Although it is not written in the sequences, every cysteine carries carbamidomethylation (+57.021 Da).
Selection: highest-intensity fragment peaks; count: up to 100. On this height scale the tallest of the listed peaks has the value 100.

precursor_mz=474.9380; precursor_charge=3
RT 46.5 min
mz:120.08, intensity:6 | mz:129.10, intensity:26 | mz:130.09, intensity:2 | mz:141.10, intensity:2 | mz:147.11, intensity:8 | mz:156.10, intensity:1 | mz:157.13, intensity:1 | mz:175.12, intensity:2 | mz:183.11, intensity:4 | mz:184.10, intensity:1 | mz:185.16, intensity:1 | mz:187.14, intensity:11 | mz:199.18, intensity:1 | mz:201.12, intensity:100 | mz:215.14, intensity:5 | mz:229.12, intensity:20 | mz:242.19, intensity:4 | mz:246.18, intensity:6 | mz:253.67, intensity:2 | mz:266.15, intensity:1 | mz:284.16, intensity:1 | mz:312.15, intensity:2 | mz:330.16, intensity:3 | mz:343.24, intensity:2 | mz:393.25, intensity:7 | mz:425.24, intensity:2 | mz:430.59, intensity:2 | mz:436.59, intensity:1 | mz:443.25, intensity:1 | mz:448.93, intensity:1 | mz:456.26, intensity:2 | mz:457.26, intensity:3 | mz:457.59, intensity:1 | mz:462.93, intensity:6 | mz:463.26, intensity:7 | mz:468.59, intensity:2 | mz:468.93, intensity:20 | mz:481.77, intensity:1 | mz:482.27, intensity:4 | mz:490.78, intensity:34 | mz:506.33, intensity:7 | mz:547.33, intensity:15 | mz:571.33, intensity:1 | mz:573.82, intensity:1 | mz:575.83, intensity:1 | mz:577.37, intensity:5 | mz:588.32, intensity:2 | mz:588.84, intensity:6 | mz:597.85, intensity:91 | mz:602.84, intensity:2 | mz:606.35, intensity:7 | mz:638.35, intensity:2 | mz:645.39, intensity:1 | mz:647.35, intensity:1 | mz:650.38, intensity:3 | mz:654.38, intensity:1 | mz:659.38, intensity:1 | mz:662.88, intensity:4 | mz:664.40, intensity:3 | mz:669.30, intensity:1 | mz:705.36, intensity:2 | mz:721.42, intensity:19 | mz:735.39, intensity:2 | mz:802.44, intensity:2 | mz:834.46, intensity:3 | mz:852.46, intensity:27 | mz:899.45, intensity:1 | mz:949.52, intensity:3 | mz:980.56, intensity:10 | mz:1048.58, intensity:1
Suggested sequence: DLTLKMGSALFVK
Certainty: confident, 99%
PTMs: none | Formula: C65H111N15O18S | Theoretical neutral mass: 1421.7952 Da | Mass error: -2.1 ppm | Matched intensity: 85% | Cleavages seen: 12 of 12 | Order taken from the database: none
Peak identities:
201.12	a2
597.85	y11++
490.78	y9++
852.46	y8
129.10	y1-H2O
468.93	prec-H2O+++
229.12	b2
721.42	y7
547.33	y10++
187.14	LT-CO internal
980.56	y9
147.11	y1
393.25	y3
506.33	y4
120.08	Imm-F
588.84	y11-H2O++
246.18	y2
215.14	LT internal
577.37	y5
242.19	LK internal
482.27	y9-NH3++
330.16	b3
664.40	y6
834.46	y8-H2O
130.09	y1-NH3
343.24	TLK internal
312.15	b3-H2O
425.24	b4-H2O
253.67	y4++
481.77	y9-H2O++
645.39	y12-H2O++
436.59	y12+++

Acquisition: Conditions of this sample: run type: standard. Fragmentation by HCD. No biological sample was used; the peptides were synthesised.